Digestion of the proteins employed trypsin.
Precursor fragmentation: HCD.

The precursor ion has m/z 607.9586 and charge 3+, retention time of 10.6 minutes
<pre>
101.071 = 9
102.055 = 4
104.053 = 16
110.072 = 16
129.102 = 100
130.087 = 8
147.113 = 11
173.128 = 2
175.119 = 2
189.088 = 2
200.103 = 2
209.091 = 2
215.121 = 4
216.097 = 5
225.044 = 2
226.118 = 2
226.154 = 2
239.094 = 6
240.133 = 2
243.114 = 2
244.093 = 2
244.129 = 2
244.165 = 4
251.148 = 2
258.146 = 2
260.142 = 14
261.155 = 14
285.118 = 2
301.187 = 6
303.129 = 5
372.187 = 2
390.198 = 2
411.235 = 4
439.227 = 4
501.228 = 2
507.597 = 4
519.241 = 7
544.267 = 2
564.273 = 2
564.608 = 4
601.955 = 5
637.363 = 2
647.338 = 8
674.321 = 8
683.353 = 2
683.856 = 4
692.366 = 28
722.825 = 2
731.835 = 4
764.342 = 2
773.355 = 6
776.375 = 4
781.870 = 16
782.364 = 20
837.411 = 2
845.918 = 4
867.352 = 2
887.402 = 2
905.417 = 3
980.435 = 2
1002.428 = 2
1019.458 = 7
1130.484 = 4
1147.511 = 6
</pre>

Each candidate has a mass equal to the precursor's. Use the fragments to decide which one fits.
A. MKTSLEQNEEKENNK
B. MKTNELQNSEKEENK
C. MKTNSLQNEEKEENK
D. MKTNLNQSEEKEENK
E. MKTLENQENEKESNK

Result: C, MKTNSLQNEEKEENK.

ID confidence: 0.99
Assignments: imm(Q) at 101.071, imm(E) at 102.055, imm(M) at 104.053, y1-H2O at 129.102, y1-NH3 at 130.087, y1 at 147.113, b2-NH3 at 243.114, y2-NH3 at 244.129, b2 at 260.142, y2 at 261.155, internal TNS-H2O at 285.118, internal TNS at 303.129, y3-H2O at 372.187, y3 at 390.198, y4-H2O at 501.228, y4 at 519.241, prec-H2O+++ at 601.955, y5 at 647.338, y11++ at 674.321, y12-NH3++ at 722.825, y13-NH3++ at 773.355, y6 at 776.375, y13++ at 781.870, y14-NH3++ at 837.411, y14++ at 845.918, y7-H2O at 887.402, y7 at 905.417, y8-NH3 at 1002.428, y8 at 1019.458, y9-NH3 at 1130.484, y9 at 1147.511